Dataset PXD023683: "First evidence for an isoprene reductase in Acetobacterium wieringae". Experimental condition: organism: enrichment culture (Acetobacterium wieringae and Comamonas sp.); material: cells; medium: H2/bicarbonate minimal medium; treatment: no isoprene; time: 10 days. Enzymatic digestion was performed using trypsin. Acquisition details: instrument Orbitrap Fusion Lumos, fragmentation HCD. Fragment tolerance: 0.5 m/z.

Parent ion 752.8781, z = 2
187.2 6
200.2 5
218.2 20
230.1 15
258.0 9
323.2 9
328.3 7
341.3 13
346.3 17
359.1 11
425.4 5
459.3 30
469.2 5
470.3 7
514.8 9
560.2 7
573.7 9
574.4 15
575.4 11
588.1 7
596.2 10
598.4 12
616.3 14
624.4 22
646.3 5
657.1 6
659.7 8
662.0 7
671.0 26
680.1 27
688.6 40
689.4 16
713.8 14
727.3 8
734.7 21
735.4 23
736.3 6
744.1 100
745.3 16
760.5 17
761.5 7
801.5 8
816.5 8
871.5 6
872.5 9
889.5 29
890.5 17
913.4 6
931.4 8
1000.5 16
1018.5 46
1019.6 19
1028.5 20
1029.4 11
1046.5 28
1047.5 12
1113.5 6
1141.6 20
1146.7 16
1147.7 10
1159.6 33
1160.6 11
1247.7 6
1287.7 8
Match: EGATKEEADDIKAK - 99%
Mods: none | Precursor mass error: -0.0 ppm | Explained intensity: 73% | Cleavages seen: 12 of 13 | Precursor neutral mass: 1503.742 Da
Fragment assignments: 187.2 = b2, 200.2 = y2-H2O, 218.2 = y2, 230.1 = a3, 258.0 = b3, 328.3 = y3-H2O, 341.3 = b4-H2O, 346.3 = y3, 359.1 = b4, 459.3 = y4, 469.2 = b5-H2O, 470.3 = b5-NH3, 574.4 = y5, 598.4 = b6-H2O, 616.3 = b6, 624.4 = y11²⁺, 688.6 = y13²⁺, 689.4 = y6, 727.3 = b7-H2O, 744.1 = prec-H2O²⁺, 760.5 = y7, 761.5 = y7 13C, 816.5 = b8, 871.5 = y8-H2O, 889.5 = y8, 890.5 = y8 13C, 913.4 = b9-H2O, 931.4 = b9, 1000.5 = y9-H2O, 1018.5 = y9, 1019.6 = y9 13C, 1028.5 = b10-H2O, 1046.5 = b10, 1047.5 = b10 13C, 1141.6 = b11-H2O, 1146.7 = y10, 1147.7 = y10 13C, 1159.6 = b11, 1160.6 = b11 13C, 1247.7 = y11, 1287.7 = b12